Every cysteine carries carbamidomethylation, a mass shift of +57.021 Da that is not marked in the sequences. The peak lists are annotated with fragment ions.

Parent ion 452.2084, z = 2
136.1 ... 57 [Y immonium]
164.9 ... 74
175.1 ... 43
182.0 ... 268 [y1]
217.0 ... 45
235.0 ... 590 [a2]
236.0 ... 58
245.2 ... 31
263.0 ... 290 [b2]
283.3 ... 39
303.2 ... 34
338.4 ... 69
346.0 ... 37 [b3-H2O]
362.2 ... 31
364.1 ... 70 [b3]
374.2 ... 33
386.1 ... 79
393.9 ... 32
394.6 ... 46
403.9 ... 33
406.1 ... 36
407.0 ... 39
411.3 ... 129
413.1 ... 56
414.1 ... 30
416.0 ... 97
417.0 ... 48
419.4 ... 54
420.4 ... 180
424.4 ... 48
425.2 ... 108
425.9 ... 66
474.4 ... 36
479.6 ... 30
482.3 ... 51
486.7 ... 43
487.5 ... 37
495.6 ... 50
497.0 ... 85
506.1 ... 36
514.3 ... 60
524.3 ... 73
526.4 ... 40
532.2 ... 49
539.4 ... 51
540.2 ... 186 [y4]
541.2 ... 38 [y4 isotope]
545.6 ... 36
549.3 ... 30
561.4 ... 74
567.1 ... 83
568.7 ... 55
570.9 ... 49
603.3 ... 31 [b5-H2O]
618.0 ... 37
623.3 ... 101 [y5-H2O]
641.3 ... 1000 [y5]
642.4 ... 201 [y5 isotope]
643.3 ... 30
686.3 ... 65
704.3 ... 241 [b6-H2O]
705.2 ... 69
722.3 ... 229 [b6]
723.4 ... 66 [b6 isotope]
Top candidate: DFTKETY
Reliability: 99%
PTMs: none
Calculated mass: 902.4022 Da
Error: +0.1 ppm
Bond coverage: 3 of 6
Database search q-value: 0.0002
Species: Schizosaccharomyces pombe
Measured neutral mass: 902.402 Da

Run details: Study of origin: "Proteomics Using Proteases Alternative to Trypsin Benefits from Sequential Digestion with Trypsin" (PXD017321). The sample was taken from Schizosaccharomyces pombe OY26. Conditions of this sample: strain: oy26; material: whole cell lysate; extract: in-gel digest with AspN. Protease: Asp-N. These are CID spectra acquired on LTQ Orbitrap Elite. Fragment masses are of low resolution, good to about 0.5 m/z.